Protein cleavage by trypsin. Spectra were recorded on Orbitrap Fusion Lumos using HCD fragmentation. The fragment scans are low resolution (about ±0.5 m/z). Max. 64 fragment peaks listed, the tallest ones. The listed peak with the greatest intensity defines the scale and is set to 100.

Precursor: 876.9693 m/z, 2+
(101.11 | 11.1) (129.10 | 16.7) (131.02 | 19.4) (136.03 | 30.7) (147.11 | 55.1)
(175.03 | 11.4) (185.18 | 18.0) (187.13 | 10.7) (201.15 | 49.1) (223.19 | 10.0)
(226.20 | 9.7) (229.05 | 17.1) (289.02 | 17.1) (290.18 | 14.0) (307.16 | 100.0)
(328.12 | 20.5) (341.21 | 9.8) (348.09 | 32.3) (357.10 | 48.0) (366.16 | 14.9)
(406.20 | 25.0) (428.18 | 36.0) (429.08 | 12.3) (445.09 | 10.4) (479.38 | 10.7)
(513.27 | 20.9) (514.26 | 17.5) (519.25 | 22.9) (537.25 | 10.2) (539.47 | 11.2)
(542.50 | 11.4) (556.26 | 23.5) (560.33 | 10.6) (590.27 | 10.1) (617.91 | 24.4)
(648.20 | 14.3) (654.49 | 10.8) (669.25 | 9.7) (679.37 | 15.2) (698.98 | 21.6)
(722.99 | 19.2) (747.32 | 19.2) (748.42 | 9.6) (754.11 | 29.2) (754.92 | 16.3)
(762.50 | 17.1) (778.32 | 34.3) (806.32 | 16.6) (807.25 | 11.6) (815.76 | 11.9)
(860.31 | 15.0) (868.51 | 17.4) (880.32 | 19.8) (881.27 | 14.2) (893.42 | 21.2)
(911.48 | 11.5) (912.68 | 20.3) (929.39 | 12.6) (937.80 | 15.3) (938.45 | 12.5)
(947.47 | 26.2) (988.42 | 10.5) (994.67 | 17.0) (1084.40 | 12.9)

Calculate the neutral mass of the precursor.
In daltons, 1751.924, from (m/z − 1.00728) × 2.

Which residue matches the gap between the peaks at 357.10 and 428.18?
It works out to 71.08, which fits alanine (A) (residue mass 71.04).

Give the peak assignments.
147.11 = y_1+ +K | 307.16 = y_2+ +C(+57.02) | 406.20 = y_3+ +V | 519.25 = y_4+ +L | 648.20 = y_5+ +E | 747.32 = y_6+ +V | 947.47 = y_8+ +SI | 1084.40 = y_9+ +H | 698.98 = y_12++ +AQI | 229.05 = b_2+ +DI | 357.10 = b_3+ +Q | 428.18 = b_4+ +A | 556.26 = b_5+ +Q | 669.25 = b_6+ +I | 806.32 = b_7+ +H | 893.42 = b_8+ +S | 129.10 = y_1-H2O+ | 289.02 = y_2-H2O+ | 988.42 = b_9-H2O+ | 201.15 = a_2+ | 429.08 = b_4+ 13C | 748.42 = y_6+ 13C

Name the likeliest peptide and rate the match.
DIQAQIHSIVELVC(+57.02)K
Certainty: high, 99%

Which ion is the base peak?
Assignment for m/z 307.16: y_2+, i.e. the last 2 residues (CK), charge 1+.

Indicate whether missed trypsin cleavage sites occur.
None present.